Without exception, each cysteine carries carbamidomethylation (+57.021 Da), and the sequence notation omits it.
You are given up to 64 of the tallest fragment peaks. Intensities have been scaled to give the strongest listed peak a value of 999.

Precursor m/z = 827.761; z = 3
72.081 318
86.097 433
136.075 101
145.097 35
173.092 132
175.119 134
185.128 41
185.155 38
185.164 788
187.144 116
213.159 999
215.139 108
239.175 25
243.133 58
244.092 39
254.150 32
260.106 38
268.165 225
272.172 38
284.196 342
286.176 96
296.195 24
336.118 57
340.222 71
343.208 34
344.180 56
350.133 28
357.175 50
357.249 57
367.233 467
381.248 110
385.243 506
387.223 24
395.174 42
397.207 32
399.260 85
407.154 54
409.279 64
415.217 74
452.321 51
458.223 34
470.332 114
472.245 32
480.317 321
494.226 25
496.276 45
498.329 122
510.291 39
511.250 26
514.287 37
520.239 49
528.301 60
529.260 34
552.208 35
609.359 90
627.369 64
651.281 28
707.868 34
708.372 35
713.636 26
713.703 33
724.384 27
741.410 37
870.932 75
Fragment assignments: 175.119 is y1; 472.245 is y8^2; 707.868 is y12^2; 870.932 is y15^2; 213.159 is b2; 284.196 is b3; 385.243 is b4; 498.329 is b5; 627.369 is b6; 741.410 is b7; 367.233 is b4-H2O; 480.317 is b5-H2O; 609.359 is b6-H2O; 724.384 is b7-NH3; 185.164 is a2; 357.249 is a4; 470.332 is a5; 145.097 is internal-AT-CO; 173.092 is internal-AT; 185.128 is internal-LA; 187.144 is internal-TI-CO; 215.139 is internal-TI; 243.133 is internal-IE; 244.092 is internal-EN; 260.106 is internal-VC; 268.165 is internal-LAT-H2O; 286.176 is internal-LAT; 344.180 is internal-TIE; 357.175 is internal-IEN; 399.260 is internal-LATI; 415.217 is internal-ATIE; 458.223 is internal-TIEN; 72.081 is Imm-V; 86.097 is Imm-L/I; 136.075 is Imm-Y; 708.372 is y12^2 isotope
Ranking:
#1 VLATIENPNDVCVISARPYGHR, fairly confident, 90%
Modifications: only the fixed ones | Molecular formula: C107H173N33O33S | Neutral mass: 2480.261 Da | Order not shown by the fragments: V1-L2, P8-D10, V11-I14, S15-H21

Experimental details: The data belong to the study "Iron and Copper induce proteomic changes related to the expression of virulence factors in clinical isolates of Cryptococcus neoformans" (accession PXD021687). The sample was obtained from Cryptococcus neoformans VNI. Recorded for this sample: strain: clinical isolate 2807 (VNI); material: cytoplasmic protein extract of yeast cells; medium: minimal medium. Protein digestion was performed with trypsin. Acquired on Q Exactive HF.